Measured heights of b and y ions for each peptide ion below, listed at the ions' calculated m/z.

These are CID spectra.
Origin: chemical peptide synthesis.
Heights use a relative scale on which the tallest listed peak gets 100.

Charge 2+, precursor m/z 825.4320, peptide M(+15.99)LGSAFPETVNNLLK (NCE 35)
260.197 Th, 1 "y2+"; 261.127 Th, 2 "b2+"; 318.148 Th, 2 "b3+"; 373.281 Th, 1 "y3+";
401.245 Th, 1 "y7++"; 405.180 Th, 1 "b4+"; 476.217 Th, 4 "b5+"; 487.324 Th, 1 "y4+";
514.293 Th, 2 "y9++"; 601.367 Th, 6 "y5+"; 623.286 Th, 21 "b6+"; 623.346 Th, 21 "y11++";
695.372 Th, 2 "y13++"; 700.435 Th, 3 "y6+"; 720.339 Th, 1 "b7+"; 751.914 Th, 1 "y14++";
801.483 Th, 4 "y7+"; 849.381 Th, 1 "b8+"; 930.525 Th, 2 "y8+"; 950.429 Th, 1 "b9+";
1027.578 Th, 100 "y9+"; 1049.497 Th, 3 "b10+"; 1163.540 Th, 1 "b11+"; 1174.647 Th, 31 "y10+";
1245.684 Th, 9 "y11+"; 1277.583 Th, 1 "b12+"; 1332.716 Th, 4 "y12+"; 1389.737 Th, 9 "y13+";
1390.667 Th, 6 "b13+"; 1502.821 Th, 1 "y14+"; 1503.751 Th, 2 "b14+"

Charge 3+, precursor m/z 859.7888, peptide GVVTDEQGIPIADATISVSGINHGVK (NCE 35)
246.181 Th, 1 "y2+"; 256.166 Th, 1 "b3+"; 303.203 Th, 1 "y3+"; 334.198 Th, 1 "y6++";
357.213 Th, 2 "b4+"; 406.225 Th, 1 "y8++"; 440.262 Th, 1 "y4+"; 472.240 Th, 2 "b5+";
499.275 Th, 1 "y10++"; 554.305 Th, 1 "y5+"; 601.283 Th, 4 "b6+"; 606.341 Th, 1 "y12++";
667.389 Th, 1 "y6+"; 699.373 Th, 1 "y14++"; 724.410 Th, 2 "y7+"; 729.341 Th, 10 "b7+";
734.891 Th, 2 "y15++"; 786.363 Th, 4 "b8+"; 791.433 Th, 1 "y16++"; 811.442 Th, 4 "y8+";
839.960 Th, 100 "y17++"; 899.447 Th, 13 "b9+"; 910.510 Th, 1 "y9+"; 996.500 Th, 1 "b10+";
997.543 Th, 3 "y10+"; 1109.584 Th, 1 "b11+"; 1166.593 Th, 1 "b24++"; 1180.621 Th, 1 "b12+";
1211.674 Th, 4 "y12+"; 1216.127 Th, 1 "b25++"; 1260.669 Th, 1 "y25++"; 1282.711 Th, 1 "y13+";
1295.648 Th, 1 "b13+"; 1397.738 Th, 1 "y14+"; 1467.733 Th, 1 "b15+"; 1468.775 Th, 1 "y15+";
1580.817 Th, 1 "b16+"; 1581.859 Th, 1 "y16+"; 1667.849 Th, 1 "b17+"; 1678.912 Th, 1 "y17+"

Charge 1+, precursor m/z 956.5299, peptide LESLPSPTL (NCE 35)
330.166 Th, 23 "b3+"; 330.202 Th, 23 "y3+"; 417.234 Th, 3 "y4+"; 443.250 Th, 3 "b4+";
514.287 Th, 100 "y5+"; 540.303 Th, 1 "b5+"; 627.335 Th, 17 "b6+"; 627.371 Th, 17 "y6+";
714.403 Th, 10 "y7+"; 724.388 Th, 1 "b7+"; 825.435 Th, 7 "b8+"; 843.446 Th, 1 "y8+"

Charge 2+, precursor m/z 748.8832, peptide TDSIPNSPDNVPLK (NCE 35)
217.082 Th, 1 "b2+"; 260.197 Th, 1 "y2+"; 304.114 Th, 4 "b3+"; 357.250 Th, 11 "y3+";
417.198 Th, 6 "b4+"; 435.240 Th, 1 "y8++"; 456.318 Th, 1 "y4+"; 492.261 Th, 1 "y9++";
514.251 Th, 1 "b5+"; 540.788 Th, 36 "y10++"; 570.361 Th, 2 "y5+"; 597.330 Th, 3 "y11++";
628.294 Th, 1 "b6+"; 640.846 Th, 3 "y12++"; 685.388 Th, 1 "y6+"; 698.359 Th, 1 "y13++";
715.326 Th, 2 "b7+"; 782.441 Th, 10 "y7+"; 812.378 Th, 1 "b8+"; 869.473 Th, 5 "y8+";
927.405 Th, 1 "b9+"; 983.516 Th, 3 "y9+"; 1041.448 Th, 1 "b10+"; 1080.568 Th, 100 "y10+";
1140.517 Th, 13 "b11+"; 1193.652 Th, 1 "y11+"; 1237.570 Th, 1 "b12+"; 1280.684 Th, 1 "y12+";
1350.654 Th, 1 "b13+"

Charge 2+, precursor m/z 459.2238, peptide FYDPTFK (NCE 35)
147.113 Th, 1 "y1+"; 294.181 Th, 1 "y2+"; 304.158 Th, 1 "y5++"; 311.139 Th, 26 "b2+";
385.690 Th, 1 "y6++"; 395.229 Th, 3 "y3+"; 426.166 Th, 17 "b3+"; 492.282 Th, 25 "y4+";
523.219 Th, 1 "b4+"; 607.309 Th, 100 "y5+"; 624.266 Th, 1 "b5+"; 770.372 Th, 14 "y6+";
771.335 Th, 8 "b6+"

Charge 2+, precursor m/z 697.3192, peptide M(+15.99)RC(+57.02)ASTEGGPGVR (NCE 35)
304.144 Th, 7 "b2+"; 428.262 Th, 17 "y4+"; 455.181 Th, 4 "b8++"; 464.174 Th, 6 "b3+";
483.692 Th, 6 "b9++"; 485.283 Th, 6 "y5+"; 535.212 Th, 7 "b4+"; 542.305 Th, 100 "y6+";
545.751 Th, 8 "y11++"; 560.729 Th, 4 "b11++"; 610.263 Th, 7 "b12++"; 622.244 Th, 12 "b5+";
623.802 Th, 20 "y12++"; 671.347 Th, 16 "y7+"; 772.395 Th, 17 "y8+"; 852.334 Th, 58 "b7+";
859.427 Th, 21 "y9+"; 909.355 Th, 10 "b8+"; 930.464 Th, 18 "y10+"; 966.377 Th, 8 "b9+";
1090.495 Th, 33 "y11+"; 1120.451 Th, 4 "b11+"; 1219.519 Th, 21 "b12+"; 1246.596 Th, 1 "y12+"

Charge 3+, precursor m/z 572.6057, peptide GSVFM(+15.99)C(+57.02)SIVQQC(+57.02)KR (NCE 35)
175.119 Th, 4 "y1+"; 232.126 Th, 1 "y3++"; 244.129 Th, 4 "b3+"; 296.155 Th, 1 "y4++";
303.214 Th, 2 "y2+"; 360.185 Th, 2 "y5++"; 391.198 Th, 3 "b4+"; 409.719 Th, 4 "y6++";
463.245 Th, 2 "y3+"; 466.261 Th, 3 "y7++"; 509.777 Th, 7 "y8++"; 538.233 Th, 8 "b5+";
589.792 Th, 10 "y9++"; 591.303 Th, 3 "y4+"; 663.310 Th, 37 "y10++"; 698.264 Th, 1 "b6+";
719.362 Th, 3 "y5+"; 736.844 Th, 100 "y11++"; 771.349 Th, 4 "b13++"; 785.296 Th, 3 "b7+";
786.378 Th, 17 "y12++"; 818.430 Th, 1 "y6+"; 898.380 Th, 2 "b8+"; 931.514 Th, 1 "y7+";
997.448 Th, 4 "b9+"

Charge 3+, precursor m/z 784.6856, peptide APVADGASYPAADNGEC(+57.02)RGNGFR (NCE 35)
268.166 Th, 8 "b3+"; 339.203 Th, 4 "b4+"; 379.209 Th, 1 "y3+"; 433.706 Th, 1 "y7++";
454.230 Th, 11 "b5+"; 493.252 Th, 4 "y4+"; 498.227 Th, 3 "y8++"; 511.251 Th, 5 "b6+";
526.738 Th, 1 "y9++"; 550.273 Th, 1 "y5+"; 582.288 Th, 6 "b7+"; 583.760 Th, 37 "y10++";
641.273 Th, 4 "y11++"; 669.320 Th, 4 "b8+"; 676.792 Th, 3 "y12++"; 706.374 Th, 1 "y6+";
712.310 Th, 4 "y13++"; 760.837 Th, 88 "y14++"; 832.384 Th, 6 "b9+"; 842.368 Th, 37 "y15++";
866.405 Th, 1 "y7+"; 885.884 Th, 72 "y16++"; 921.403 Th, 24 "y17++"; 929.436 Th, 1 "b10+";
930.402 Th, 1 "b19++"; 949.914 Th, 79 "y18++"; 987.424 Th, 1 "b20++"; 995.448 Th, 1 "y8+";
1000.473 Th, 1 "b11+"; 1007.427 Th, 80 "y19++"; 1042.946 Th, 100 "y20++"; 1052.469 Th, 1 "y9+";
1071.510 Th, 1 "b12+"; 1089.469 Th, 1 "b22++"; 1092.480 Th, 39 "y21++"; 1166.512 Th, 4 "y10+";
1186.537 Th, 4 "b13+"; 1281.539 Th, 1 "y11+"; 1300.580 Th, 1 "b14+"; 1423.613 Th, 1 "y13+";
1486.645 Th, 1 "b16+"

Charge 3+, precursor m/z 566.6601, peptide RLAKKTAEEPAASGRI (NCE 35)
171.118 Th, 1 "b3++"; 173.116 Th, 1 "y3++"; 235.166 Th, 1 "b4++"; 252.150 Th, 1 "y5++";
270.192 Th, 1 "b2+"; 287.669 Th, 1 "y6++"; 288.203 Th, 1 "y2+"; 299.213 Th, 8 "b5++";
336.195 Th, 16 "y7++"; 341.230 Th, 4 "b3+"; 345.224 Th, 3 "y3+"; 349.737 Th, 2 "b6++";
385.256 Th, 7 "b7++"; 400.717 Th, 1 "y8++"; 432.257 Th, 10 "y4+"; 449.777 Th, 16 "b8++";
465.238 Th, 1 "y9++"; 469.325 Th, 9 "b4+"; 500.757 Th, 4 "y10++"; 503.294 Th, 12 "y5+";
514.298 Th, 100 "b9++"; 551.280 Th, 1 "y11++"; 574.331 Th, 9 "y6+"; 597.419 Th, 7 "b5+";
598.343 Th, 7 "b11++"; 615.328 Th, 3 "y12++"; 633.862 Th, 8 "b12++"; 671.383 Th, 85 "y7+";
677.378 Th, 2 "b13++"; 679.375 Th, 1 "y13++"; 698.467 Th, 1 "b6+"; 705.889 Th, 1 "b14++";
714.894 Th, 1 "y14++"; 769.504 Th, 2 "b7+"; 771.436 Th, 3 "y15++"; 800.426 Th, 13 "y8+";
898.547 Th, 3 "b8+"; 929.469 Th, 6 "y9+"; 1000.506 Th, 4 "y10+"; 1027.589 Th, 11 "b9+";
1101.553 Th, 2 "y11+"; 1124.642 Th, 1 "b10+"; 1229.648 Th, 1 "y12+"; 1357.743 Th, 1 "y13+"

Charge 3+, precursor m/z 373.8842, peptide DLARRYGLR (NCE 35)
144.605 Th, 1 "y2++"; 173.116 Th, 1 "y3++"; 175.119 Th, 52 "y1+"; 228.632 Th, 6 "b4++";
229.118 Th, 35 "b2+"; 254.648 Th, 10 "y4++"; 288.203 Th, 14 "y2+"; 300.155 Th, 4 "b3+";
332.698 Th, 45 "y5++"; 345.224 Th, 74 "y3+"; 388.214 Th, 16 "b6++"; 410.749 Th, 9 "y6++";
416.725 Th, 100 "b7++"; 446.267 Th, 31 "y7++"; 456.257 Th, 12 "b4+"; 473.267 Th, 100 "b8++";
502.809 Th, 23 "y8++"; 508.288 Th, 99 "y4+"; 612.358 Th, 1 "b5+"; 664.389 Th, 2 "y5+";
775.421 Th, 1 "b6+"; 832.442 Th, 2 "b7+"

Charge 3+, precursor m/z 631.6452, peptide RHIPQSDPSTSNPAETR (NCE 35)
203.108 Th, 1 "y3++"; 204.129 Th, 2 "b3++"; 238.627 Th, 1 "y4++"; 252.656 Th, 2 "b4++";
276.167 Th, 9 "y2+"; 287.153 Th, 6 "y5++"; 294.167 Th, 7 "b2+"; 316.685 Th, 8 "b5++";
344.175 Th, 4 "y6++"; 360.201 Th, 2 "b6++"; 387.691 Th, 2 "y7++"; 405.209 Th, 6 "y3+";
407.251 Th, 68 "b3+"; 417.714 Th, 78 "b7++"; 438.215 Th, 4 "y8++"; 466.241 Th, 7 "b8++";
476.246 Th, 5 "y4+"; 504.304 Th, 4 "b4+"; 509.757 Th, 17 "b9++"; 530.257 Th, 100 "y10++";
560.281 Th, 12 "b10++"; 573.299 Th, 62 "y5+"; 587.770 Th, 15 "y11++"; 603.797 Th, 21 "b11++";
660.818 Th, 53 "b12++"; 687.342 Th, 21 "y6+"; 695.316 Th, 3 "y13++"; 709.345 Th, 3 "b13++";
719.395 Th, 8 "b6+"; 743.842 Th, 90 "y14++"; 744.863 Th, 7 "b14++"; 774.374 Th, 30 "y7+";
800.384 Th, 22 "y15++"; 809.384 Th, 18 "b15++"; 834.422 Th, 81 "b7+"; 875.422 Th, 15 "y8+";
931.474 Th, 1 "b8+"; 962.454 Th, 7 "y9+"; 1018.506 Th, 5 "b9+"; 1059.506 Th, 38 "y10+";
1119.554 Th, 2 "b10+"; 1174.533 Th, 3 "y11+"; 1206.586 Th, 1 "b11+"; 1261.566 Th, 2 "y12+";
1320.629 Th, 2 "b12+"

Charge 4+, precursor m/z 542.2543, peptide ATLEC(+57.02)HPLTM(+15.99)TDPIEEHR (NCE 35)
173.092 Th, 14 "b2+"; 175.119 Th, 2 "y1+"; 221.114 Th, 1 "y3++"; 228.454 Th, 1 "y5+++";
260.805 Th, 1 "y6+++"; 285.635 Th, 2 "y4++"; 286.176 Th, 3 "b3+"; 299.147 Th, 1 "y7+++";
312.178 Th, 3 "y2+"; 342.177 Th, 2 "y5++"; 356.658 Th, 1 "b6++"; 381.841 Th, 2 "y9+++";
390.704 Th, 100 "y6++"; 405.184 Th, 1 "b7++"; 415.219 Th, 4 "b4+"; 415.524 Th, 4 "y10+++";
441.220 Th, 6 "y3+"; 453.219 Th, 5 "y11+++"; 461.726 Th, 2 "b8++"; 485.570 Th, 23 "y12+++";
498.741 Th, 3 "y8++"; 512.250 Th, 2 "b9++"; 531.256 Th, 16 "y13+++"; 570.263 Th, 22 "y4+";
572.259 Th, 2 "y9++"; 575.249 Th, 2 "b5+"; 584.599 Th, 38 "y14+++"; 585.768 Th, 6 "b10++";
636.292 Th, 1 "b11++"; 664.633 Th, 2 "b17+++"; 679.324 Th, 1 "y11++"; 683.347 Th, 2 "y5+";
693.805 Th, 22 "b12++"; 712.308 Th, 5 "b6+"; 727.851 Th, 4 "y12++"; 742.331 Th, 5 "b13++";
780.400 Th, 10 "y6+"; 796.380 Th, 1 "y13++"; 798.873 Th, 1 "b14++"; 809.361 Th, 1 "b7+";
863.395 Th, 1 "b15++"; 876.396 Th, 2 "y14++"; 895.427 Th, 1 "y7+"; 922.445 Th, 1 "b8+";
927.916 Th, 1 "b16++"; 940.917 Th, 1 "y15++"; 996.445 Th, 1 "b17++"; 996.474 Th, 1 "y8+";
997.459 Th, 1 "y16++"; 1023.493 Th, 1 "b9+"; 1386.603 Th, 1 "b12+"

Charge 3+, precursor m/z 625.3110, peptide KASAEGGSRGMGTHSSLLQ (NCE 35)
200.139 Th, 1 "b2+"; 244.129 Th, 1 "b5++"; 260.160 Th, 4 "y2+"; 287.171 Th, 1 "b3+";
301.151 Th, 1 "b7++"; 344.667 Th, 1 "b8++"; 358.208 Th, 1 "b4+"; 373.245 Th, 1 "y3+";
393.211 Th, 1 "y7++"; 421.722 Th, 1 "y8++"; 422.717 Th, 1 "b9++"; 451.228 Th, 1 "b10++";
460.277 Th, 1 "y4+"; 487.242 Th, 2 "y9++"; 487.251 Th, 2 "b5+"; 515.753 Th, 1 "y10++";
516.748 Th, 1 "b11++"; 544.273 Th, 3 "b6+"; 545.259 Th, 1 "b12++"; 547.309 Th, 2 "y5+";
593.803 Th, 4 "y11++"; 595.783 Th, 3 "b13++"; 601.294 Th, 2 "b7+"; 637.320 Th, 1 "y12++";
664.312 Th, 5 "b14++"; 684.367 Th, 2 "y6+"; 688.326 Th, 1 "b8+"; 694.341 Th, 3 "y14++";
707.828 Th, 3 "b15++"; 751.344 Th, 8 "b16++"; 758.862 Th, 2 "y15++"; 785.415 Th, 2 "y7+";
794.381 Th, 6 "y16++"; 807.886 Th, 39 "b17++"; 837.897 Th, 13 "y17++"; 842.437 Th, 2 "y8+";
844.427 Th, 1 "b9+"; 864.428 Th, 100 "b18++"; 873.415 Th, 27 "y18++"; 901.449 Th, 1 "b10+";
973.477 Th, 1 "y9+"; 1030.499 Th, 1 "y10+"; 1032.489 Th, 1 "b11+"; 1089.511 Th, 1 "b12+";
1186.600 Th, 1 "y11+"; 1190.558 Th, 1 "b13+"; 1273.632 Th, 1 "y12+"; 1327.617 Th, 1 "b14+";
1330.653 Th, 1 "y13+"; 1387.675 Th, 1 "y14+"

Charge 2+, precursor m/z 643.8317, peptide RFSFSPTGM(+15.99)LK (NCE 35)
260.197 Th, 26 "y2+"; 304.177 Th, 6 "b2+"; 313.158 Th, 1 "b5++"; 331.681 Th, 1 "y6++";
375.197 Th, 1 "y7++"; 391.209 Th, 5 "b3+"; 407.232 Th, 8 "y3+"; 412.208 Th, 1 "b7++";
440.719 Th, 6 "b8++"; 464.254 Th, 19 "y4+"; 492.247 Th, 2 "y9++"; 514.237 Th, 29 "b9++";
538.277 Th, 36 "b4+"; 565.301 Th, 2 "y5+"; 570.779 Th, 6 "b10++"; 625.309 Th, 100 "b5+";
662.354 Th, 42 "y6+"; 722.362 Th, 5 "b6+"; 749.386 Th, 20 "y7+"; 823.410 Th, 32 "b7+";
880.431 Th, 41 "b8+"; 896.455 Th, 5 "y8+"; 983.487 Th, 11 "y9+"; 1027.467 Th, 67 "b9+";
1130.555 Th, 28 "y10+"; 1140.551 Th, 68 "b10+"